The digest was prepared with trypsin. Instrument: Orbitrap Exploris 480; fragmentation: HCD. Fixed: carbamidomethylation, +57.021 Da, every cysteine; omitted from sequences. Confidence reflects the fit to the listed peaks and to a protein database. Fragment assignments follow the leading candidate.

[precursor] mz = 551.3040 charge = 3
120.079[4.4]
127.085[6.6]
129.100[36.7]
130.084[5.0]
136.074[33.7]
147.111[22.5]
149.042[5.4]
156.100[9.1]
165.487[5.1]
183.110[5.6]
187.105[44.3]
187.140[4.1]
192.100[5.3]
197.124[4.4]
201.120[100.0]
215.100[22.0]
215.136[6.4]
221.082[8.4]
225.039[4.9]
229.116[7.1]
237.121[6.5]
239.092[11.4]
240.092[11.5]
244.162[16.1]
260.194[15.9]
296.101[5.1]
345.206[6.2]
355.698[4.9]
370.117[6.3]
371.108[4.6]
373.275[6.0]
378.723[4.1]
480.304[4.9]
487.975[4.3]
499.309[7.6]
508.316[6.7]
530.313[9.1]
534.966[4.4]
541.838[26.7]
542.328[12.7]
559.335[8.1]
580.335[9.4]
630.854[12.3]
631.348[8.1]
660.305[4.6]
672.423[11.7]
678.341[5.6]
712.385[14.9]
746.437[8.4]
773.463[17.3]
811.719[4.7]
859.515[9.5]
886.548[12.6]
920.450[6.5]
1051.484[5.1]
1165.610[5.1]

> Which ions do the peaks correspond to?
147.111 y1+ +K | 260.194 y2+ +L | 373.275 y3+ +I | 187.140 y3++ | 746.437 y6+ +EIM | 859.515 y7+ +L | 580.335 y10++ +GDK | 630.854 y11++ +T | 712.385 y12++ +Y | 229.116 b2+ +DI | 129.100 y1-H2O+ | 130.084 y1-NH3+ | 201.120 a2+ | 136.074 Imm-Y

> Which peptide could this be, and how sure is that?
1) DIYTGDKLEIMILK 0.99

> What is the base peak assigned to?
The peak at m/z 201.120 is assigned to a2+, which represents the first 2 residues (DI), charge 1+, minus CO.